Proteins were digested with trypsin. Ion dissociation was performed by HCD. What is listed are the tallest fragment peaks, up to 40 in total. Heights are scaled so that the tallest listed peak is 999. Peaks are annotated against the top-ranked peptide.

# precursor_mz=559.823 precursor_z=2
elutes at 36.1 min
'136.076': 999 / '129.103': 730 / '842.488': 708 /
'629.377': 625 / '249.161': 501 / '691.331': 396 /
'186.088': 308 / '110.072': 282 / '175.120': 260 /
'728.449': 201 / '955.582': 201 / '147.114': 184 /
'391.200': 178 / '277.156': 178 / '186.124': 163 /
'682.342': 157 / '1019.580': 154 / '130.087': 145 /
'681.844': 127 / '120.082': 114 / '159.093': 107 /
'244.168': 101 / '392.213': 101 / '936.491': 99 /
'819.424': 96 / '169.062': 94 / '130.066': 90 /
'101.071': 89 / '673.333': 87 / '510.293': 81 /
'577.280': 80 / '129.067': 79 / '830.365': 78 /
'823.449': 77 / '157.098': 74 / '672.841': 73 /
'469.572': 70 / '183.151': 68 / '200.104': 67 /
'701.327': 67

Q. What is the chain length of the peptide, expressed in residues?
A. 10 residues in total.

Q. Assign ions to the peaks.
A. y1 +R (175.120); y6 (629.377); y7 +V (728.449); y8 +N (842.488); y9 +L (955.582); b2 +YL (277.156); b3 +N (391.200); a2 (249.161); AQ internal (200.104); Q immonium (101.071); Y immonium (136.076)

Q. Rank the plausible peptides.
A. {"YLNVAAQAIR": "confident, 99%"}

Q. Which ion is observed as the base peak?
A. The peak at m/z 136.076 is assigned to Y immonium, which represents the immonium ion of tyrosine.